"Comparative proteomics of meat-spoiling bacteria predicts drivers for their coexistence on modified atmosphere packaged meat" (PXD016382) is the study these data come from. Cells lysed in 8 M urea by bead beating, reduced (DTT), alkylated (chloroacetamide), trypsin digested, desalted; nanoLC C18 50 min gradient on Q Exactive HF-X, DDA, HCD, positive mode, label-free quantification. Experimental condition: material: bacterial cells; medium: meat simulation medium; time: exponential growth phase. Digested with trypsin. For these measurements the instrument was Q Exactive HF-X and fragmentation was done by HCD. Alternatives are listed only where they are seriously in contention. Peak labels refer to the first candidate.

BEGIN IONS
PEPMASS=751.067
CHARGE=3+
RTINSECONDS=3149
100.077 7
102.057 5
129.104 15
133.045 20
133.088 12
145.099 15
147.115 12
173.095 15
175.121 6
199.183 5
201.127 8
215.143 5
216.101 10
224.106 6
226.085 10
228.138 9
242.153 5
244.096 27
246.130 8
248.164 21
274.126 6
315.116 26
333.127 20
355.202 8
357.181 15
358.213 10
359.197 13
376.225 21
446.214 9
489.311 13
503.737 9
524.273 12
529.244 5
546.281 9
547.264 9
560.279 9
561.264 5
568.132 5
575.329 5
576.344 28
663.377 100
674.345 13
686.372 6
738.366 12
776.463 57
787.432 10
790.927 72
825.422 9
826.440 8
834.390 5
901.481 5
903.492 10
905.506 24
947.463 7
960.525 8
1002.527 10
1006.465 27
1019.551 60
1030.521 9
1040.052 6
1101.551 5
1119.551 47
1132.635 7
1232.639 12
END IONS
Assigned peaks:
m/z 147.115: y1 +K
m/z 248.164: y2 +T
m/z 376.225: y3 +Q
m/z 489.311: y4 +I
m/z 576.344: y5 +S
m/z 663.377: y6 +S
m/z 776.463: y7 +L
m/z 905.506: y8 +E
m/z 1019.551: y9 +N
m/z 1132.635: y10 +I
m/z 903.492: y16^2+
m/z 1040.052: y18^2+ +C(+57.02)L
m/z 173.095: b2 +AT
m/z 333.127: b3 +C(+57.02)
m/z 446.214: b4 +L
m/z 547.264: b5 +T
m/z 1006.465: b9
m/z 503.737: b9^2+
m/z 1119.551: b10 +L
m/z 560.279: b10^2+
m/z 1232.639: b11 +I
m/z 738.366: b13^2+ +NE
m/z 129.104: y1-H2O
m/z 358.213: y3-H2O
m/z 359.197: y3-NH3
m/z 1002.527: y9-NH3
m/z 315.116: b3-H2O
m/z 145.099: a2
m/z 201.127: internal-LS
m/z 215.143: internal-LT
m/z 216.101: internal-NE-CO
m/z 226.085: internal-NE-H2O
m/z 228.138: internal-IN
m/z 242.153: internal-IQ
m/z 244.096: internal-NE
m/z 246.130: internal-C(+57.02)L-CO
m/z 274.126: internal-C(+57.02)L
m/z 357.181: internal-INE
m/z 102.057: immonium E
m/z 133.045: immonium C(cam)
Top hit: ATC(+57.02)LTSKEDLINELSSIQTK (secure)
Modified residues: carbamidomethylation on C3
Elemental formula: C94H163N25O36S
Calculated mass: 2250.1413 Da
Explained intensity: 75%
Backbone bonds with an ion: 15 of 19
Order taken from the database: A1-T2, S6-D9